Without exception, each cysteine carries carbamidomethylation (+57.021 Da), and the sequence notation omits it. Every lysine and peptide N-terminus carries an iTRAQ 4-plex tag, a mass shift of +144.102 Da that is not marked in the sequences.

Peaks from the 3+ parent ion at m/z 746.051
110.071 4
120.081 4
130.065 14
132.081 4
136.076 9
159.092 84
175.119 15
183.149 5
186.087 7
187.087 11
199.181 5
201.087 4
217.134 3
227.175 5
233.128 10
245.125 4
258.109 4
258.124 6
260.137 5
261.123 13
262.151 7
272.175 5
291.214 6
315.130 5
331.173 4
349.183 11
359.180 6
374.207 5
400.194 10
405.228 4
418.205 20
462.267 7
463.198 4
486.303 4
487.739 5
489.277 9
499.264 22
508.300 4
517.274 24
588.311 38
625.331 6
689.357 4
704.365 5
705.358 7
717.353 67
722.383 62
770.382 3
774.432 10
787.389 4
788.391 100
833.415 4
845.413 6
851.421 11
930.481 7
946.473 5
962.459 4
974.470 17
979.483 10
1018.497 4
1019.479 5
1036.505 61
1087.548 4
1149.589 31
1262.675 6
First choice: DASVAEAWLLGQEPYLSSR - confident
Modifications: only the fixed ones
Chemical formula: C97[13C]3H154N25[15N]O32
Calculated monoisotopic mass: 2235.1293 Da
Matched intensity: 87%
Bonds covered: 18 of 18
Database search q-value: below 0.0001
Protein match: Spectrin beta chain, non-erythrocytic 1 (Sptbn1, Q62261)
Residues: 2025-2043
Organism: Mus musculus
Precursor neutral mass: 2235.131 Da
What each peak is:
y1+	175.119
y2+	262.151
y3+	349.183
y4+	462.267
y5+	625.331
y6+	722.383
y7+	851.421
y8+	979.483
y9+	1036.505
y10+	1149.589
y11+	1262.675
b1+	260.137
b2+	331.173
b3+	418.205
b4+	517.274
b5+	588.311
b6+	717.353
b7+	788.391
b8+	974.470
b9+	1087.548
y2-NH3+	245.125
y6-NH3+	705.358
y7-H2O+	833.415
y8-NH3+	962.459
y9-H2O+	1018.497
y9-NH3+	1019.479
b3-H2O+	400.194
b4-H2O+	499.264
b7-H2O+	770.382
a4+	489.277
a6+	689.357
a8+	946.473
internal GQ	186.087
internal LL-CO	199.181
internal AE	201.087
internal LL	227.175
internal PY-CO	233.128
internal QE	258.109
internal AW	258.124
internal PY	261.123
internal GQE	315.130
internal PYL	374.207
Imm-Y	136.076
Imm-W	159.092

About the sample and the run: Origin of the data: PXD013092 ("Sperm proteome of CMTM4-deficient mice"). Species of origin: Mus musculus. The protease used was trypsin. The mass spectrometer was Q Exactive.